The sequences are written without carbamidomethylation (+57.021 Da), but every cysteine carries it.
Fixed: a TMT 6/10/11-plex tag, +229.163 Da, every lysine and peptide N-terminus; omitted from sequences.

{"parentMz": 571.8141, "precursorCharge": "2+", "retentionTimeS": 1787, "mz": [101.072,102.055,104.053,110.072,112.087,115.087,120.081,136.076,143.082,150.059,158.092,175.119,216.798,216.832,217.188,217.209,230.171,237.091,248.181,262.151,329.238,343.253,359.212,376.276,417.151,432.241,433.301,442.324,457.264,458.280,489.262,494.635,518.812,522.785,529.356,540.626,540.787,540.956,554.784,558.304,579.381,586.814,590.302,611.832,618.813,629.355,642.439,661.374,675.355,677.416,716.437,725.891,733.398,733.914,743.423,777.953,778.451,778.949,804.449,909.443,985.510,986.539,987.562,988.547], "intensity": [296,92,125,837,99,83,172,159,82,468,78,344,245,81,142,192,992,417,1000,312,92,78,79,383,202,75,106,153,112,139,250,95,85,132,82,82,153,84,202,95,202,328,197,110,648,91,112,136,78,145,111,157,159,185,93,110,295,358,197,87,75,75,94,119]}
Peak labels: 175.119 is y1, 343.253 is b1, 458.280 is b2, 158.092 is y1-NH3, 102.055 is E immonium, 104.053 is M immonium, 110.072 is H immonium, 112.087 is R-NH3 immonium, 230.171 is intact tag
Plausible peptides:
1) IDLEHMR (moderate, 75%)

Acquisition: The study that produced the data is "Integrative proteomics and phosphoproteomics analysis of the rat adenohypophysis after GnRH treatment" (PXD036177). Origin (species): Rattus norvegicus. Recorded for this sample: material: adenohypophysis; multiplexed conditions: negative control and GnRH (gonadorelin) treated. For digestion, trypsin was used. For these measurements the instrument was Q Exactive HF and fragmentation was done by HCD.